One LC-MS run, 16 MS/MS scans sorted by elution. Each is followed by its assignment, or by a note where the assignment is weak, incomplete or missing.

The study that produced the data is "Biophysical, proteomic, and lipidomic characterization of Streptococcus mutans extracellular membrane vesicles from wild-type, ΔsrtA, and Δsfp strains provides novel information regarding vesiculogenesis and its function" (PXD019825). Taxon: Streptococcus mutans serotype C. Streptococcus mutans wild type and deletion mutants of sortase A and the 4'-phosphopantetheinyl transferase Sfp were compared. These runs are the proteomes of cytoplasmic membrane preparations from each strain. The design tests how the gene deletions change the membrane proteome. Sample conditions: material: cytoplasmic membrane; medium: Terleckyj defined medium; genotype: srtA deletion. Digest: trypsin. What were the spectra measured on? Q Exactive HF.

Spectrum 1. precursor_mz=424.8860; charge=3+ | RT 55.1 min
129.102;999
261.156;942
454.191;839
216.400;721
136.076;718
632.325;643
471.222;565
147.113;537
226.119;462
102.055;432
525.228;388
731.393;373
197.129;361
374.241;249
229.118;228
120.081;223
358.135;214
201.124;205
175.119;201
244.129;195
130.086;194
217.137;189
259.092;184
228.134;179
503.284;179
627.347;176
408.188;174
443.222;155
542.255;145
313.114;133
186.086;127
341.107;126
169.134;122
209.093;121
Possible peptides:
* N(+0.98)GANLAVEEINK | 0.80
* NGAN(+0.98)LAVEEINK | 0.15
Organism: Streptococcus mutans
Observed mass: 1271.636 Da
Peak annotations (first sequence):
147.113  y1
261.156  y2
374.241  y3
503.284  y4
632.325  y5
731.393  y6
358.135  b4
471.222  b5
542.255  b6
129.102  y1-H2O
130.086  y1-NH3
244.129  y2-NH3
341.107  b4-NH3
454.191  b5-NH3
525.228  b6-NH3
443.222  a5
186.086  int AN
201.124  int VE-CO
228.134  int NL
229.118  int VE
259.092  int EE
102.055  imm(E)

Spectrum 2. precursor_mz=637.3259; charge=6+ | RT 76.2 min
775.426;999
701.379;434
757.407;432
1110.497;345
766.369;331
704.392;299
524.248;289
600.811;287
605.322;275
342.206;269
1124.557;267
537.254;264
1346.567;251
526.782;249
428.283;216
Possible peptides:
* LNYDLHQYTSQGHIEGFKNTLDLNQIAVNKDTK via the M+1 peak | 0.50
* something unlisted | 0.50
Observed mass: 3817.912 Da (M+1 peak)
Peak annotations:
605.322  y5
704.392  y6
775.426  y7
524.248  b8++
757.407  y7-H2O

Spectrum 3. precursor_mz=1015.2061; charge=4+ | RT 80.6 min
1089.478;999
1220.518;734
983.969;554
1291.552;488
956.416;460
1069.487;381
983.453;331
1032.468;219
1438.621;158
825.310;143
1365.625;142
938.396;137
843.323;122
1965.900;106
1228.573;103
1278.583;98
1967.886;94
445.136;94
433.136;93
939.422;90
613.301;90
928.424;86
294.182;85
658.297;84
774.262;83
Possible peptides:
* SHIEC(+57.02)DTILMDGESSSDTIPFNEIHNSDVSLEHEAK via the M+1 peak | 0.90
Modifications: carbamidomethylation on C5
Bond coverage: 9 of 35
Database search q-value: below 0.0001
Organism: Streptococcus mutans
Observed mass: 4056.795 Da (M+1 peak)
Order not shown by the fragments: S1-T7, M10-D11, G12-E13, S14-I19, P20-I24, N26-L31, E32-K36
Peak annotations:
613.301  y5
1228.573  y11
1365.625  y12
1965.900  y17
983.453  y17++
1278.583  y23++
843.323  b7
956.416  b8
1069.487  b9
658.297  b11++
825.310  b7-H2O
938.396  b8-H2O
433.136  int MDGE

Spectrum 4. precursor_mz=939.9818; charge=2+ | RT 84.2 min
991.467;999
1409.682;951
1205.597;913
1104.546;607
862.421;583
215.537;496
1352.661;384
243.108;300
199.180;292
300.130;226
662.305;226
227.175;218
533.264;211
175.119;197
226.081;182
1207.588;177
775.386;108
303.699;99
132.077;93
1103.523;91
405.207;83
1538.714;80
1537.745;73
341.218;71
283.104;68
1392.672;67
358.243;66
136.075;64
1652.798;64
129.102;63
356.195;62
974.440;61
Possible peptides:
* LLNQGFTIESIEQTER via the M+1 peak | 0.90
Modifications: none
Bond coverage: 13 of 15
Organism: Streptococcus mutans
Observed mass: 1877.949 Da (M+1 peak)
Order not shown by the fragments: T14-E15
Peak annotations:
175.119  y1
405.207  y3
533.264  y4
662.305  y5
775.386  y6
862.421  y7
991.467  y8
1104.546  y9
1205.597  y10
1352.661  y11
1409.682  y12
1537.745  y13
227.175  b2
341.218  b3
974.440  y8-NH3
1392.672  y12-NH3
199.180  a2
243.108  int NQ
300.130  int NQG

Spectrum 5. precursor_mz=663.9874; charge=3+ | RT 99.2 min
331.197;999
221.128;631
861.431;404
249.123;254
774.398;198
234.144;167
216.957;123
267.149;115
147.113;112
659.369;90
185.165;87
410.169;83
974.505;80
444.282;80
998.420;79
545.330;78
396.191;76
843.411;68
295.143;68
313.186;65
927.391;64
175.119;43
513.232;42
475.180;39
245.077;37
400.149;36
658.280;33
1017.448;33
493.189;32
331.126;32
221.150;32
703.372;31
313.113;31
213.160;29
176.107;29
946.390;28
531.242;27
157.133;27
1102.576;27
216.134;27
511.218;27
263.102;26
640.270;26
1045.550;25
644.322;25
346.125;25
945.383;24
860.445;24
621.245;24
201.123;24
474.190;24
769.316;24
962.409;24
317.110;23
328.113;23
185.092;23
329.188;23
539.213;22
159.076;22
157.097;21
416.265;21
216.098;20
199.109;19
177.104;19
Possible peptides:
* TFFFDETGALSN(+0.98)NTLPSK | 0.95
Modifications: deamidation on N12
Bond coverage: 14 of 17
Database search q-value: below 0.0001
Organism: Streptococcus mutans
Observed mass: 1988.940 Da
Order not shown by the fragments: T1-F2, F4-D5, E6-T7
Peak annotations:
147.113  y1
234.144  y2
331.197  y3
444.282  y4
545.330  y5
659.369  y6
774.398  y7
861.431  y8
974.505  y9
1045.550  y10
1102.576  y11
249.123  b2
396.191  b3
658.280  b5
945.383  b8
216.134  y2-H2O
313.186  y3-H2O
157.097  y3-H2O++
843.411  y8-H2O
640.270  b5-H2O
769.316  b6-H2O
927.391  b8-H2O
998.420  b9-H2O
221.128  a2
159.076  int TG
185.092  int PS
201.123  int LS
216.098  int NT
245.077  int DE
263.102  int FD
267.149  int FF-CO
295.143  int FF
313.113  int N(+0.98)NT-H2O
317.110  int SN(+0.98)N
328.113  int DET-H2O
331.126  int N(+0.98)NT
346.125  int DET
410.169  int FFD
493.189  int FDET
539.213  int FFDE
946.390  b8 isotope

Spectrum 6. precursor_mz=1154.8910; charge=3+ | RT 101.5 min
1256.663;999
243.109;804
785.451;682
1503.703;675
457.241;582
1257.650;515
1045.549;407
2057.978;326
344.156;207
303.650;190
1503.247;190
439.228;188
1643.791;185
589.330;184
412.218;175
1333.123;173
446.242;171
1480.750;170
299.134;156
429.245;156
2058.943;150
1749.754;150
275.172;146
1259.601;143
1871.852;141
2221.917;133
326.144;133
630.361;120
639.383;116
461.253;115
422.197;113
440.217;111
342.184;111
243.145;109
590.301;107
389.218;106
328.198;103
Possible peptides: not identified
Observed mass: 3461.651 Da

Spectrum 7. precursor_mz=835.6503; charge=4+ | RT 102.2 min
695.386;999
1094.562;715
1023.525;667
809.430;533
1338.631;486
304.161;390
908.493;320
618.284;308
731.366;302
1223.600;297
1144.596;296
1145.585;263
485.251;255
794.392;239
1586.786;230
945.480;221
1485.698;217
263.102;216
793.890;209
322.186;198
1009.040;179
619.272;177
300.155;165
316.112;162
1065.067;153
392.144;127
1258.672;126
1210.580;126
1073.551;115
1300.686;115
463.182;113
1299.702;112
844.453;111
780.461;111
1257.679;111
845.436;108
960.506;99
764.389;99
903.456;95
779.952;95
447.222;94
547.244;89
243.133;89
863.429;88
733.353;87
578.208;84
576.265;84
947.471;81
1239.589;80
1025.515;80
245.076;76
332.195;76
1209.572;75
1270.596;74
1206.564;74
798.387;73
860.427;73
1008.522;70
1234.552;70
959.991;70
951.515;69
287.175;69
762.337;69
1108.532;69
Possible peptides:
* LTSDAQTGHQMTYQEFDKIAQTLIAQDER via the M+1 peak | 0.30
* LTSDAQ(+0.98)TGHQMTYQEFDKIAQTLIAQDER | 0.20
* LTSDAQTGHQ(+0.98)MTYQEFDKIAQTLIAQDER | 0.20
* LTSDAQTGHQMTYQ(+0.98)EFDKIAQTLIAQDER | 0.15
* something unlisted | 0.15
Organism: Streptococcus mutans
Observed mass: 3338.572 Da (M+1 peak)
Peak annotations (first sequence):
304.161  y2
547.244  y4
618.284  y5
731.366  y6
844.453  y7
1073.551  y9
1144.596  y10
1257.679  y11
1025.515  y17-H2O++
1258.672  y11 isotope

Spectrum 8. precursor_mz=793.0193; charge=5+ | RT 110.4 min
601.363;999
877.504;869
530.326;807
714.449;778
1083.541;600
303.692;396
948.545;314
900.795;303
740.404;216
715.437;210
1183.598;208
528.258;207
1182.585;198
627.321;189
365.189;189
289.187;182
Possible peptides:
* NIHYVIIDDVIQKKNNVASVTFADN(+0.98)EAAYLAGIAAAK | 0.25
* NIHYVIIDDVIQKKNN(+0.98)VASVTFADNEAAYLAGIAAAK | 0.25
* NIHYVIIDDVIQKKN(+0.98)NVASVTFADNEAAYLAGIAAAK | 0.25
* NIHYVIIDDVIQKKNNVASVTFADNEAAYLAGIAAAK via the M+1 peak | 0.10
* something unlisted | 0.15
Organism: Streptococcus mutans
Observed mass: 3960.060 Da
Peak annotations (first sequence):
289.187  y3
530.326  y6
601.363  y7
714.449  y8
877.504  y9
948.545  y10
365.189  b3
528.258  b4
627.321  b5
740.404  b6
1083.541  b9

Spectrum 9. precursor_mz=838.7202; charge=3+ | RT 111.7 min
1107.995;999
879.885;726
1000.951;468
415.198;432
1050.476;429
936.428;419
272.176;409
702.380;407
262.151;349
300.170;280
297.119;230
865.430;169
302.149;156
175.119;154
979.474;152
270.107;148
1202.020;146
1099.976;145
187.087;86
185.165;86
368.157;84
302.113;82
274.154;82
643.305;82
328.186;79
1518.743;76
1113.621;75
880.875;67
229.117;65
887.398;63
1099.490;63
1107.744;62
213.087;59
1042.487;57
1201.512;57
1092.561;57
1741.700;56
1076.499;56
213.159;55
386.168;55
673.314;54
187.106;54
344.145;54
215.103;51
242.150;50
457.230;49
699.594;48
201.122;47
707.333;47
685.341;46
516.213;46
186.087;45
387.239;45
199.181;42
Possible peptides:
* LWDVEIPEEC(+57.02)ELNYPTLESR with a sodium ion in place of a proton (+21.982 Da); the site is not settled | 0.90
Organism: Streptococcus mutans
Observed mass: 2513.139 Da
Peak annotations:
175.119  y1
262.151  y2
702.380  y6
865.430  y7
979.474  y8
1092.561  y9
879.885  y14++
936.428  y15++
1000.951  y16++
1050.476  y17++
1107.995  y18++
300.170  b2
415.198  b3
643.305  b5
685.341  y6-NH3
1099.490  y18-NH3++
272.176  a2
187.106  int DV-CO
201.122  int VE-CO
215.103  int DV
229.117  int VE
302.113  int WD
344.145  int DVE
457.230  int DVEI

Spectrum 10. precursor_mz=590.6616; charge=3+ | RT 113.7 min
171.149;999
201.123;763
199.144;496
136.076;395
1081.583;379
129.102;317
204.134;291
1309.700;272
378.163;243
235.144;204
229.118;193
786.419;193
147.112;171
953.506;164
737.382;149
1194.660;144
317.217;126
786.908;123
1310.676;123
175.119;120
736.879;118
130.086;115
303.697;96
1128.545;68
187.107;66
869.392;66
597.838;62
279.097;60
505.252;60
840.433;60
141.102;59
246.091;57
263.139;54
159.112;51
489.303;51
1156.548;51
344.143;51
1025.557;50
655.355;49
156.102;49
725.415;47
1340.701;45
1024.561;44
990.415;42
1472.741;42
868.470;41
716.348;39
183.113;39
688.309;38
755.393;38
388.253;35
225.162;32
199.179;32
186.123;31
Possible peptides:
* VVVYDLGALDTITALGK, carrying a sodium ion in place of a proton (+21.982 Da) at an undetermined site | 0.90
Organism: Streptococcus mutans
Observed mass: 1768.963 Da
Peak annotations:
147.112  y1
204.134  y2
317.217  y3
159.112  y3++
388.253  y4
489.303  y5
840.433  y8
1024.561  y10
1081.583  y11
1194.660  y12
597.838  y12++
1309.700  y13
655.355  y13++
1472.741  y14
736.879  y14++
786.419  y15++
199.144  b2
129.102  y1-H2O
130.086  y1-NH3
186.123  y2-H2O
187.107  y2-NH3
171.149  a2
201.123  int DL-CO
229.118  int DL
235.144  int VY-CO
263.139  int VY
279.097  int YD
378.163  int VYD
136.076  imm(Y)
737.382  y14++ isotope
1025.557  y10 isotope

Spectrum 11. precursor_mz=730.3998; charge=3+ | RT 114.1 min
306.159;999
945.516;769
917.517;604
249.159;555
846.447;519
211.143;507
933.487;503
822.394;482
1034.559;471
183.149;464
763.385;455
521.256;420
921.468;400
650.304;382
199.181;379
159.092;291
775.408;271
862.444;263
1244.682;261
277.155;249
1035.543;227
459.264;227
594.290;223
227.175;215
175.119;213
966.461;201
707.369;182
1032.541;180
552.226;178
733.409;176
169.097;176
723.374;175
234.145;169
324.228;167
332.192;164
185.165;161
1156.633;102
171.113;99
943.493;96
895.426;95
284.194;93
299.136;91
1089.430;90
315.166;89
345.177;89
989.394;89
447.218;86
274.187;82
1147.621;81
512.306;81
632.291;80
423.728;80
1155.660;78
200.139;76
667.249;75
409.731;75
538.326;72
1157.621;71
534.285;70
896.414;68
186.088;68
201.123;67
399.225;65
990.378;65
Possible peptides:
* KVRD(+14.02)FDAVPLLVDIFDQGK | 0.30
* KVRDFD(+14.02)AVPLLVDIFDQGK | 0.30
* KVR(+14.02)DFDAVPLLVDIFDQGK | 0.15
* K(+14.02)VRDFDAVPLLVDIFDQGK | 0.10
Organism: Streptococcus mutans
Observed mass: 2188.178 Da
Peak annotations (first sequence):
332.192  y3
447.218  y4
594.290  y5
707.369  y6
822.394  y7
921.468  y8
1034.559  y9
1147.621  y10
1244.682  y11
775.408  b6
846.447  b7
423.728  b7++
945.516  b8
1155.660  b10
315.166  y3-NH3
211.143  b2-NH3
733.409  b13-NH3++
917.517  a8
324.228  int PLL
538.326  int PLLVD

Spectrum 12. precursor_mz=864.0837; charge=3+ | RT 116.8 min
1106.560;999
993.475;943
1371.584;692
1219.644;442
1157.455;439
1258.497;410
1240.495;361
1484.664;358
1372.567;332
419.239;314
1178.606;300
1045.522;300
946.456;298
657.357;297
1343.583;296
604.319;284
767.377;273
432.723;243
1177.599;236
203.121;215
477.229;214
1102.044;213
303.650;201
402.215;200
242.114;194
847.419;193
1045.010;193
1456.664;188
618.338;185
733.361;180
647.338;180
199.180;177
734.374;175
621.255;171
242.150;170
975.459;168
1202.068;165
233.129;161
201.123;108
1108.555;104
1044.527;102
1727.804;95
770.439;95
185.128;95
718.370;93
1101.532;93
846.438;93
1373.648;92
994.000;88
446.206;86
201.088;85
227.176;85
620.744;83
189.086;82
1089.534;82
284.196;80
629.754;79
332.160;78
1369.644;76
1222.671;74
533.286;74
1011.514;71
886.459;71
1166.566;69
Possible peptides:
* STAENTTDSLDTLIIEPYANPFR plus a sodium ion in place of a proton (+21.982 Da), site not determined | 0.90
Organism: Streptococcus mutans
Observed mass: 2589.229 Da
Peak annotations:
419.239  y3
533.286  y4
604.319  y5
767.377  y6
432.723  y7++
993.475  y8
1106.560  y9
1219.644  y10
994.000  y17++
1044.527  y18++
1101.532  y19++
189.086  b2
1157.455  b11
1258.497  b12
1371.584  b13
1484.664  b14
402.215  y3-NH3
847.419  y7-NH3
975.459  y8-H2O
1089.534  y9-NH3
242.114  b3-H2O
1240.495  b12-H2O
1343.583  a13
199.180  int LI-CO
201.088  int AE
201.123  int SL
227.176  int LI
332.160  int PYA
446.206  int PYAN

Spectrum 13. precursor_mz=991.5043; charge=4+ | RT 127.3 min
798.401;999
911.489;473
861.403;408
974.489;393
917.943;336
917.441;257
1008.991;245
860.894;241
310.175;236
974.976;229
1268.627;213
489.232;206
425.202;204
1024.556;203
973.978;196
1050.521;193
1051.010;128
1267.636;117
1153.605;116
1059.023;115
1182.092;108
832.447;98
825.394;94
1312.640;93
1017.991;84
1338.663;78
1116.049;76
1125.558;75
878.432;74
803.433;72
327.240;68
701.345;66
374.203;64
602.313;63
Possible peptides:
* VSDIHDAFREEHVNAILSTIGGFNANEILPYLDYK via the M+2 peak | 0.70
* VSDIHDAFREEHVNAILSTIGGFNAN(+0.98)EILPYLDYK via the M+1 peak | 0.15
* VSDIHDAFREEHVNAILSTIGGFN(+0.98)ANEILPYLDYK via the M+1 peak | 0.05
Organism: Streptococcus mutans
Observed mass: 3961.988 Da (M+2 peak)
Peak annotations (first sequence):
310.175  y2
425.202  y3
701.345  y5
798.401  y6
911.489  y7
1024.556  y8
1153.605  y9
1267.636  y10
825.394  b14++
860.894  b15++
917.441  b16++
973.978  b17++
1008.991  b18-NH3++
1059.023  b19-H2O++
1116.049  b20-NH3++
1338.663  b25-H2O++
374.203  int LPY
489.232  int PYLD
861.403  b15++ isotope
917.943  b16++ isotope

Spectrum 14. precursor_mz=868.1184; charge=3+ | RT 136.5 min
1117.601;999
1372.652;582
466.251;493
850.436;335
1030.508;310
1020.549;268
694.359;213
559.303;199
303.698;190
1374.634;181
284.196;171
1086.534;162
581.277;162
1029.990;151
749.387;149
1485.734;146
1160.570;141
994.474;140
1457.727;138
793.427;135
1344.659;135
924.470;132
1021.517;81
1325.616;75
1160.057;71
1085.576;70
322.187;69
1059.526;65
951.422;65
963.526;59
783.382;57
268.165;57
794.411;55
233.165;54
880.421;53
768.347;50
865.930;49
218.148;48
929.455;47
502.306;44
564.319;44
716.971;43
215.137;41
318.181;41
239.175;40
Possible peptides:
* LGLFLAMQYPSEIPGITNAEFIR with a sodium ion in place of a proton (+21.982 Da); the site is not settled | 0.90
Organism: Streptococcus mutans
Observed mass: 2601.333 Da
Peak annotations:
564.319  y4
318.181  y5++
749.387  y6
850.436  y7
963.526  y8
1020.549  y9
1117.601  y10
559.303  y10++
994.474  y17++
1029.990  y18++
1086.534  y19++
1160.057  y20++
284.196  b3
1372.652  b12
1485.734  b13
1344.659  a12
215.137  int IT
268.165  int IPG

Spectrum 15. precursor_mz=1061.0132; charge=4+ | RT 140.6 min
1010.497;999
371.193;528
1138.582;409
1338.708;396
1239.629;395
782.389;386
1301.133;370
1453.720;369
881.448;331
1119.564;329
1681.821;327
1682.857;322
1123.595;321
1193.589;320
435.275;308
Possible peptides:
* QEIQFADGSVEHLWNTFGEEQIDLDVTKEVTMDFIR via the M+1 peak | 0.75
* QEIQFADGSVEHLWN(+0.98)TFGEEQIDLDVTKEVTMDFIR | 0.10
* something unlisted | 0.15
Organism: Streptococcus mutans
Observed mass: 4240.024 Da (M+1 peak)
Peak annotations (first sequence):
435.275  y3
782.389  y6
881.448  y7
1010.497  y8
1138.582  y9
1239.629  y10
1338.708  y11
1453.720  y12
1681.821  y14
1119.564  y19++
371.193  b3

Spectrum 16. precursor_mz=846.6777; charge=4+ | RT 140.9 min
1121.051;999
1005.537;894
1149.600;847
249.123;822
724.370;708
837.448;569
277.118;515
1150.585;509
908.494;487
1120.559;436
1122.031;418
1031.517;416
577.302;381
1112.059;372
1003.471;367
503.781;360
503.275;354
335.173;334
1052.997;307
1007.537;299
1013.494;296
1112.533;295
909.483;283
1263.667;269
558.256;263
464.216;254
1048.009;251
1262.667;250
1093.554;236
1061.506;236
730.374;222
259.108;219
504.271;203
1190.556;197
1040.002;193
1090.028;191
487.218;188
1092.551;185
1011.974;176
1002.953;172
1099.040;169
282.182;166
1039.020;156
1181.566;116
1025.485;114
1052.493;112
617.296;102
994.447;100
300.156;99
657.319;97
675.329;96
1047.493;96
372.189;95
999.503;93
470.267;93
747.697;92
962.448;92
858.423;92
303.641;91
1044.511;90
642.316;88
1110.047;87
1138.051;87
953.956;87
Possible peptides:
* EFIDAVKNNIPSNNLVDTVIGSPALFLEGMK with a calcium ion in place of two protons (+37.947 Da) (unlocalised) | 0.40
* something unlisted | 0.60
Observed mass: 3382.682 Da
Peak annotations:
335.173  y3
464.216  y4
577.302  y5
724.370  y6
837.448  y7
908.494  y8
1005.537  y9
503.275  y9++
1149.600  y11
1262.667  y12
1120.559  y21++
277.118  b2
675.329  b6
1031.517  b9
1011.974  b18++
1061.506  b19++
259.108  b2-H2O
372.189  b3-H2O
487.218  b4-H2O
558.256  b5-H2O
657.319  b6-H2O
1013.494  b9-H2O
1002.953  b18-H2O++
1003.471  b18-NH3++
1052.493  b19-H2O++
1052.997  b19-NH3++
1138.051  b21-NH3++
1181.566  b22-NH3++
249.123  a2
282.182  int PAL
300.156  int IDA
503.781  y9++ isotope
1121.051  y21++ isotope
1263.667  y12 isotope